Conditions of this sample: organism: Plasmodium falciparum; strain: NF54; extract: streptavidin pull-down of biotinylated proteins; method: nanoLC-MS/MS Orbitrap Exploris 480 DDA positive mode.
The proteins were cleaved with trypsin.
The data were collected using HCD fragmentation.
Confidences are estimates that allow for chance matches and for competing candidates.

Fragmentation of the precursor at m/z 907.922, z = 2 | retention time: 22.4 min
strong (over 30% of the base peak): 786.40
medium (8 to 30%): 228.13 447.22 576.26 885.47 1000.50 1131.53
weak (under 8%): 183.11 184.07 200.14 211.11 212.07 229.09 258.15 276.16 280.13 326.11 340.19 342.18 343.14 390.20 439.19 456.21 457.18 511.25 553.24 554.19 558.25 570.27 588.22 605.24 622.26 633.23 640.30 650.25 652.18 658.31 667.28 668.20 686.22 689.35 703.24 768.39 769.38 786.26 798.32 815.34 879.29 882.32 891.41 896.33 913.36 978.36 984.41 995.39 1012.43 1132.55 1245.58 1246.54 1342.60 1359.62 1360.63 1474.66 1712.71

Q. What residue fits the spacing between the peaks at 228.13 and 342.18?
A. The gap amounts to 114.05; the matching residue is asparagine (N) at residue mass 114.04.

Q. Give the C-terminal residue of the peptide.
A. Lysine (K)

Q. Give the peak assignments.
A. 200.14 a2, 211.11 b2-NH3, 228.13 b2, 229.09 int(NN), 258.15 y2-H2O, 276.16 y2, 340.19 int(PIE), 342.18 b3, 343.14 int(NNN), 390.20 y3, 439.19 b4-NH3, 447.22 y4, 457.18 int(NNNN), 511.25 int(PIEGN), 553.24 b5-NH3, 558.25 y5-H2O, 570.27 b5, 576.26 y5, 667.28 b6-NH3, 689.35 y6, 768.39 y7-H2O, 769.38 y7-NH3, 786.40 y7, 798.32 b7-NH3, 815.34 b7, 885.47 y8, 913.36 b8-NH3, 1000.50 y9, 1012.43 b9-NH3, 1131.53 y10, 1245.58 y11, 1342.60 y12-NH3, 1359.62 y12, 1360.63 y12 isotope

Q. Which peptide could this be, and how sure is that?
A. INNNNNMDVPIEGNEK
Assignment confidence: very strong, 99%

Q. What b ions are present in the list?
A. b2, b3, b5 and b7.